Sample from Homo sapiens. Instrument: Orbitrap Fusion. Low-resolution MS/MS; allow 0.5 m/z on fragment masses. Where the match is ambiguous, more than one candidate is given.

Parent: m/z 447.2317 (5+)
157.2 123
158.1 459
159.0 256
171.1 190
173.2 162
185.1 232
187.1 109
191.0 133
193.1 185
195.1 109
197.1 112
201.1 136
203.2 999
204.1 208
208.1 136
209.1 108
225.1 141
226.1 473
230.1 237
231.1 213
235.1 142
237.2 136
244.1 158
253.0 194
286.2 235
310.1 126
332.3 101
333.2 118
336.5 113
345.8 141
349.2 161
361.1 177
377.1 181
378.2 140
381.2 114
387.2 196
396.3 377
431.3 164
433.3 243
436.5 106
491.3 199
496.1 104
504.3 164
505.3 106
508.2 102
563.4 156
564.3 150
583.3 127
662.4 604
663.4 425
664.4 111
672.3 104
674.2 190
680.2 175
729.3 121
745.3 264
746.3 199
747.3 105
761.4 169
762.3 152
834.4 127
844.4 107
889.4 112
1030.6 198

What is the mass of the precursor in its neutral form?
That works out to 2231.122 Da: (m/z − 1.00728) × 5.

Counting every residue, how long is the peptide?
It has 21 residues.

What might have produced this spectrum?
TGISHGHTVYVVHDGFEGLAK[Label:13C(6)15N(2)] (confident, 99%)

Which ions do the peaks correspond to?
y2-H2O: 208.1
y2: 226.1
a3: 244.1
b7++: 345.8
y4: 396.3
b5: 496.1
y5-NH3: 508.2
y6 or b7-H2O: 672.3
y7: 729.3
y8: 844.4

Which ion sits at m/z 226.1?
The peak at m/z 226.1 is assigned to y2, which represents the last 2 residues (AK), charge 1+.

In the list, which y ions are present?
y2, y4, y7 and y8.

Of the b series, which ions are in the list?
b5 and b7.